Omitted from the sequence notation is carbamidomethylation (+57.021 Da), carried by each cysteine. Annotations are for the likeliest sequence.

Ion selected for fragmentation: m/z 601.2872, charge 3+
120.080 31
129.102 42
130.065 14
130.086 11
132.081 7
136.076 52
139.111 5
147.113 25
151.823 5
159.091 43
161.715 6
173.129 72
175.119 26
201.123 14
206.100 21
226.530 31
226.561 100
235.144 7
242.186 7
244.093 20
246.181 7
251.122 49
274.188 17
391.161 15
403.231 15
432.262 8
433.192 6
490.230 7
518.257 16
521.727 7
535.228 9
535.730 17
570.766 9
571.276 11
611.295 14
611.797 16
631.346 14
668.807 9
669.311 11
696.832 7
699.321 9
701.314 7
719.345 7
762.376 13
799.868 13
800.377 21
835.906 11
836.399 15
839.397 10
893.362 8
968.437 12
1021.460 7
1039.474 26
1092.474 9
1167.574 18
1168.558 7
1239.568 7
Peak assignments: imm. F at 120.080, y1-H2O at 129.102, y1-NH3 at 130.086, imm. Y at 136.076, y1 at 147.113, imm. W at 159.091, y2 at 246.181, a2 at 251.122, int FDQ at 391.161, y3 at 432.262, y12++ at 762.376, y13++ at 835.906, y6 at 839.397, y7 at 968.437, y8-H2O at 1021.460, y8 at 1039.474, y9 at 1167.574
Plausible peptides:
1. MFDQLKAEYDEWVK, almost certain, 99%
Mods: none | Molecular formula: C83H120N18O25S | Matched intensity: 38% | From protein: Probable threonine--tRNA ligase, cytoplasmic (FOMPIDRAFT_1026618, S8F2H6) | Position in protein: 60-73 | Observed mass: 1800.840 Da

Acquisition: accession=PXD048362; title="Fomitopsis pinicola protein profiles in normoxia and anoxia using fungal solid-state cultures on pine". Sample from Fomitopsis pinicola. The protein sample was treated with trypsin for digestion. Data acquired on Orbitrap Exploris 480.